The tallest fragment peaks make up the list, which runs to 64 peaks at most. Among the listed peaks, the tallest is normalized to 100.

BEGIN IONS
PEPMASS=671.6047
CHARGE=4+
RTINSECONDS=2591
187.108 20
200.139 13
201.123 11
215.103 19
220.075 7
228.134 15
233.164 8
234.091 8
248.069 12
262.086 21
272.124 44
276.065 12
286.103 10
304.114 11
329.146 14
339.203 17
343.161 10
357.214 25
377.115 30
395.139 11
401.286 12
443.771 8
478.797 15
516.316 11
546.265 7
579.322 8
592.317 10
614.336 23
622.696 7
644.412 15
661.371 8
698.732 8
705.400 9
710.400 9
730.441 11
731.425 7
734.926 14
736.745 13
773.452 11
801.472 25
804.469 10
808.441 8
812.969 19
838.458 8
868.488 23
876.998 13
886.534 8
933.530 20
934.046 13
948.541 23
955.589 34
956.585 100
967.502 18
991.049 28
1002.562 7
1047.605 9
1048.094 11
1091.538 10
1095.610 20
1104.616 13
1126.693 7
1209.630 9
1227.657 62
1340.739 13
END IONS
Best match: TC(cam)DVNLDIQGVKLPEDLEKDLLR - 0.99
Error: -0.1 ppm | Bonds covered: 16 of 22
Fragment annotation:
- 1227.66: y10
- 377.12: b3
- 991.05: y17++
- 357.21: int. KDL
- 614.34: y10++
- 868.49: y15-NH3++
- 262.09: b2
- 1095.61: y19-H2O++
- 933.53: y16++
- 187.11: int. DV-CO
- 215.10: int. DV
- 812.97: y14++
- 644.41: y5
- 228.13: int. NL
- 329.15: int. DVN
- 734.93: y12++
- 736.75: y19+++
- 1104.62: y19++
- 1340.74: y11
- 200.14: int. NL-CO
- 877.00: y15++
- 248.07: int. C(cam)D-CO
- 401.29: y3
- 276.07: int. C(cam)D
- 773.45: y6
- 516.32: y4
- 343.16: int. NLD
- 1047.61: y18++
- 234.09: a2
- 443.77: y7++
- 886.53: y7
- 698.73: y18+++
- 622.70: y16+++
Likely also present: FVIHNVQELEVLLM(ox)ANK, 3+, precursor 671.70. Ions: y5 592.32, y6 705.40, b6 710.40, y7 804.47, b7 838.46, b8 967.50, b10 1209.63

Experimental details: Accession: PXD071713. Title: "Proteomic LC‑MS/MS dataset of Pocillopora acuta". Biological source: Pocillopora acuta. Conditions of this sample: material: whole larvae (pool of 10); time: stage 4 settler. The enzyme used for digestion was trypsin. The mass spectrometer used was Q Exactive HF, with HCD as the fragmentation method.